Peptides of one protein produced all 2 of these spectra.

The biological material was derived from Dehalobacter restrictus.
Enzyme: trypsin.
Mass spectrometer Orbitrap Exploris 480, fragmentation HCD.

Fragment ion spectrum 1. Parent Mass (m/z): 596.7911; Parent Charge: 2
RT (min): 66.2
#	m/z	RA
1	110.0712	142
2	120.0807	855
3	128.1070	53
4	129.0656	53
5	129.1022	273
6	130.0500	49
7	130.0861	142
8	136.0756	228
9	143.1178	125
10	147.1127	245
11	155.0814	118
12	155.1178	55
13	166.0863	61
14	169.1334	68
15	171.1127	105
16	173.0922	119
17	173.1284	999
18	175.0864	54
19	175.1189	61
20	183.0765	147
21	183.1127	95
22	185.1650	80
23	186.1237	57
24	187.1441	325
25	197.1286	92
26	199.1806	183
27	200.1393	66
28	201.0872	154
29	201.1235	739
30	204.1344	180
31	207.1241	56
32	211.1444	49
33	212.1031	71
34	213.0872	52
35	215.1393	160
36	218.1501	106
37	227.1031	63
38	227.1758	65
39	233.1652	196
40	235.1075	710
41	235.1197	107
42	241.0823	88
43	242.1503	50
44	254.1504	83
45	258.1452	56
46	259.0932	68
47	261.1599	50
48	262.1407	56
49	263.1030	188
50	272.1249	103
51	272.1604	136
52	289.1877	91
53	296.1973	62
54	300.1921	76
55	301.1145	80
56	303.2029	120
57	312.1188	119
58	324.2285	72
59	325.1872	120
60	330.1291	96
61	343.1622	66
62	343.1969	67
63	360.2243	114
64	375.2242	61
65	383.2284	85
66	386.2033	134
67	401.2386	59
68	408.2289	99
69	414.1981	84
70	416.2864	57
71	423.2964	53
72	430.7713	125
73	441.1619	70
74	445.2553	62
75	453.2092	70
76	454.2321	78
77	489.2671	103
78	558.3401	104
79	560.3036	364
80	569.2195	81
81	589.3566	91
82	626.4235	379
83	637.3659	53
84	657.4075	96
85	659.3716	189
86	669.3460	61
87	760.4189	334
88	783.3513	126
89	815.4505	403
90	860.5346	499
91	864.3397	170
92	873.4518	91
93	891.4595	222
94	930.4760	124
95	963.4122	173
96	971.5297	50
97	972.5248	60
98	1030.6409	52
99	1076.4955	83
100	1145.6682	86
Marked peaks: 120.0807 -> F immonium; 129.1022 -> y1-H2O; 130.0861 -> y1-NH3; 147.1127 -> y1; 235.1075 -> a2; 262.1407 -> y2; 263.1030 -> b2; 375.2242 -> y3; 408.2289 -> y7++; 589.3566 -> y5; 669.3460 -> internal PETLLD; 815.4505 -> y7; 930.4760 -> y8
Best candidate: DFDPETLLDK, 0.99
Probable co-eluting peptide: EAEEAGLTVMTVAEAAAK, charge 3, m/z 597.63; its peaks: 201.0872 -> b2; 218.1501 -> y2; 289.1877 -> y3; 330.1291 -> b3; 360.2243 -> y4; 489.2671 -> y5; 560.3036 -> y6; 659.3716 -> y7; 760.4189 -> y8; 891.4595 -> y9

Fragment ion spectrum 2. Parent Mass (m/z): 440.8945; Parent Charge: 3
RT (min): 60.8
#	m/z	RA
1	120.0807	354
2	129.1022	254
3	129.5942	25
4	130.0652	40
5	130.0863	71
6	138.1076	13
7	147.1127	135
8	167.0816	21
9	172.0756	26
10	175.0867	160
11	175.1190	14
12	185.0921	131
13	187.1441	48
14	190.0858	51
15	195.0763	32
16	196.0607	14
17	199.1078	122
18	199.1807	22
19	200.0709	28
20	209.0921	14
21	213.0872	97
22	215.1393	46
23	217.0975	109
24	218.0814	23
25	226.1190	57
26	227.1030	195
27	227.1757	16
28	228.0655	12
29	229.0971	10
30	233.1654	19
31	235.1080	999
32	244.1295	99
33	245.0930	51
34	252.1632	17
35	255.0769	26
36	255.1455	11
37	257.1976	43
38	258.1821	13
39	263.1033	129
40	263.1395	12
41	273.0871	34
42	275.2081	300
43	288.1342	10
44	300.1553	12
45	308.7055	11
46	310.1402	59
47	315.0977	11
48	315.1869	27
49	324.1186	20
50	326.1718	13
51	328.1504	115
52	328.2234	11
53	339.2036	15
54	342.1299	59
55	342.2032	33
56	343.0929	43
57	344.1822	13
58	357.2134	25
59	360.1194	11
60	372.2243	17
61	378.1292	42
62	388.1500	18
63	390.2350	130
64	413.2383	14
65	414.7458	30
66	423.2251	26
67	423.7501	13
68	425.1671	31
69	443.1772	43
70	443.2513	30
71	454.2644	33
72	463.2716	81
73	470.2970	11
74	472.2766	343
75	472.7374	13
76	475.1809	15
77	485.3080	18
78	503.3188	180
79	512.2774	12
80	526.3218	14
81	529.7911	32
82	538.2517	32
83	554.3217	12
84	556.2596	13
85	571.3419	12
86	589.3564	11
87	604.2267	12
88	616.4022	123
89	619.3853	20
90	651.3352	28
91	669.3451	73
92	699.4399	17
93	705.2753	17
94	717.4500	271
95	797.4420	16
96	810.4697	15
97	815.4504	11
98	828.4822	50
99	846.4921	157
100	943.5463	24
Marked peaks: 120.0807 -> F immonium; 129.1022 -> y1-H2O; 129.5942 -> y2-NH3++; 130.0863 -> y1-NH3; 138.1076 -> y2++; 147.1127 -> y1; 185.0921 -> internal DP-CO; 187.1441 -> internal TL-CO; 199.1078 -> internal PE-CO; 199.1807 -> internal LL-CO; 209.0921 -> internal PE-H2O; 213.0872 -> internal DP; 215.1393 -> internal TL; 227.1030 -> internal PE; 227.1757 -> internal LL; 235.1080 -> a2; 244.1295 -> internal DK; 245.0930 -> b2-H2O; 252.1632 -> y4++; 257.1976 -> y2-H2O; 258.1821 -> y2-NH3; 263.1033 -> b2; 275.2081 -> y2; 308.7055 -> y5++; 310.1402 -> internal PET-H2O; 315.1869 -> y8+++; 324.1186 -> internal DPE-H2O; 326.1718 -> internal ETL-H2O; 328.1504 -> internal PET; 328.2234 -> internal TLL; 342.1299 -> internal DPE; 342.2032 -> internal LLD; 344.1822 -> internal ETL; 357.2134 -> internal LDK; 360.1194 -> b3-H2O; 372.2243 -> y3-H2O; 378.1292 -> b3; 390.2350 -> y3; 414.7458 -> y7-H2O++; 423.7501 -> y7++; 443.1772 -> internal DPET; 443.2513 -> internal TLLD; 463.2716 -> y8-H2O++; 470.2970 -> internal LLDK; 472.2766 -> y8++; 475.1809 -> b4; 485.3080 -> y4-H2O; 503.3188 -> y4; 529.7911 -> y9++; 554.3217 -> internal PETLL; 604.2267 -> b5; 616.4022 -> y5; 669.3451 -> internal PETLLD; 699.4399 -> y6-H2O; 705.2753 -> b6; 717.4500 -> y6; 828.4822 -> y7-H2O; 846.4921 -> y7; 943.5463 -> y8
Best candidate: DFDPETLLDKK, 0.99

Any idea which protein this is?
3-oxoacyl-[acyl-carrier-protein] synthase 2 (fabF, A0A857DKU7).

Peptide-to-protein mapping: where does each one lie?
DFDPETLLDK (55-64), DFDPETLLDKK (55-65).

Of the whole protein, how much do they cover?
The covered part amounts to 11 of 413 residues (3%).